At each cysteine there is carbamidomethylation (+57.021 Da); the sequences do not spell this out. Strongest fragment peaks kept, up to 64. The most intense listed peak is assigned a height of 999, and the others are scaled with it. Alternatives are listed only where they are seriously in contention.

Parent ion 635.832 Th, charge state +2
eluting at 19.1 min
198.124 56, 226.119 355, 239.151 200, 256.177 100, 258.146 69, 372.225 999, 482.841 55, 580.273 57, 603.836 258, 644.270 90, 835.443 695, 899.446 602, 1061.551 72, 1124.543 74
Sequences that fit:
- VRPGM[Oxidation]QVDPQK	90%
Formula: C53H91N17O17S
Intensity explained: 95%
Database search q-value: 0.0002
Source protein: Resistance-Nodulation-Cell Division (RND) multidrug efflux membrane fusion protein MexE (mexE, Q9I0Y9)
Location: 363-373
Protein's organism: Pseudomonas aeruginosa
Measured neutral mass: 1269.649 Da
Residues whose order the peaks leave open: V1-R2, P3-D8, P9-Q10
Peak identities: 372.225 = y3, 835.443 = b8-CH4SO, 899.446 = b8, 226.119 = int. PQ, 603.836 = precursor-CH4SO 2+, 239.151 = b2-NH3, 256.177 = b2, 644.270 = int. PGM[Oxidation]QVD, 1124.543 = b10, 258.146 = y2-NH3, 198.124 = int. PQ-CO

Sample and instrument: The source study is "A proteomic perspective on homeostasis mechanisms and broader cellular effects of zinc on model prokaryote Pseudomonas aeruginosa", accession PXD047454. Species of origin: Pseudomonas aeruginosa PAO1. Experimental condition: material: cells; medium: M9 minimal medium; time: 16 h (mid-log phase). Protein cleavage by trypsin. Acquisition instrument: Q Exactive.